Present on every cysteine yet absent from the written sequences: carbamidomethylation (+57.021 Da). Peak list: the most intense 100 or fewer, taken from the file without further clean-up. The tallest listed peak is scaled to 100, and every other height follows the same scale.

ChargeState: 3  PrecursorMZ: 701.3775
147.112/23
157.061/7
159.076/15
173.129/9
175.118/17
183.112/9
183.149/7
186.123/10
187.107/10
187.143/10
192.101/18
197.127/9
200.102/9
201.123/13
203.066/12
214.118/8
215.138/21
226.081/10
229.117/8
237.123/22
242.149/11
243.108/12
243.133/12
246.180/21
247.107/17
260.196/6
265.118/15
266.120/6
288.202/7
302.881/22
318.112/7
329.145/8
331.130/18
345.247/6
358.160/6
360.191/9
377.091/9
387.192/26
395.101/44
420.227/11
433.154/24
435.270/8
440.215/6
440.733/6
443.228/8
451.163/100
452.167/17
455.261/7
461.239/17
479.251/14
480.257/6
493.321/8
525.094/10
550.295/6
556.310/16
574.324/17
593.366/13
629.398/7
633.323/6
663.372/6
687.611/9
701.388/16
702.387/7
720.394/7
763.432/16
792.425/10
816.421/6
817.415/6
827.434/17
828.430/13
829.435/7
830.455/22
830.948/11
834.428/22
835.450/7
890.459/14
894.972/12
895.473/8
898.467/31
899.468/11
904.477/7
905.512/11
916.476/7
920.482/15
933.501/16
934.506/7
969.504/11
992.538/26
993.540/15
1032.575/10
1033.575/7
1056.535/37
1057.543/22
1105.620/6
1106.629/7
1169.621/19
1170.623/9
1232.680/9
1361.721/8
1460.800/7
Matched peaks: [(147.112, "y(1)"), (173.129, "y(3)^2+"), (237.123, "a(2)"), (246.180, "y(2)"), (247.107, "b(2)-H2O"), (265.118, "b(2)"), (266.120, "b(2) isotope"), (345.247, "y(3)"), (360.191, "b(3)-H2O"), (440.733, "y(8)-H2O^2+"), (455.261, "internal-IQNV"), (461.239, "b(4)-H2O"), (479.251, "b(4)"), (480.257, "b(4) isotope"), (574.324, "b(5)-H2O"), (593.366, "y(5)"), (720.394, "b(6)"), (763.432, "y(7)-CH4SO"), (816.421, "b(7)-H2O"), (817.415, "b(7)-NH3"), (827.434, "y(7)"), (828.430, "y(7) isotope"), (829.435, "y(7) 2nd isotope"), (834.428, "b(7)"), (898.467, "y(8)"), (899.468, "y(8) isotope"), (905.512, "a(8)"), (916.476, "b(8)-NH3"), (933.501, "b(8)"), (934.506, "b(8) isotope"), (969.504, "y(9)"), (992.538, "y(10)-CH4SO"), (993.540, "y(10)-CH4SO isotope"), (1056.535, "y(10)"), (1057.543, "y(10) isotope"), (1105.620, "y(11)-CH4SO"), (1106.629, "y(11)-CH4SO isotope"), (1169.621, "y(11)"), (1170.623, "y(11) isotope")]
ID: YTLTIQNVLSAASM(+15.99)TFVVK
How sure: secure
Elemental formula: C95H156N22O29S | Theoretical neutral mass: 2101.1129 Da | Intensity explained: 40% | Bond coverage: 13 of 18 | Source protein: Titin (Ttn, A2ASS6) | Residues: 28044-28062 | Organism: Mus musculus | Observed mass: 2101.111 Da | Residues whose order the peaks leave open: Y1-T2, L3-T4, I5-Q6, S13-M14, T15-F16

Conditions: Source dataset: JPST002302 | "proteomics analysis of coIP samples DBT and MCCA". Species: Mus musculus. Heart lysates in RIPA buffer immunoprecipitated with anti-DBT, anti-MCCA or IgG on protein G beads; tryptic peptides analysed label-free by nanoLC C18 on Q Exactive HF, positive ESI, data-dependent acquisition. Experimental condition: treatment: anti-MCCA antibody pull-down. The proteins underwent trypsin digestion. The data were collected using HCD fragmentation.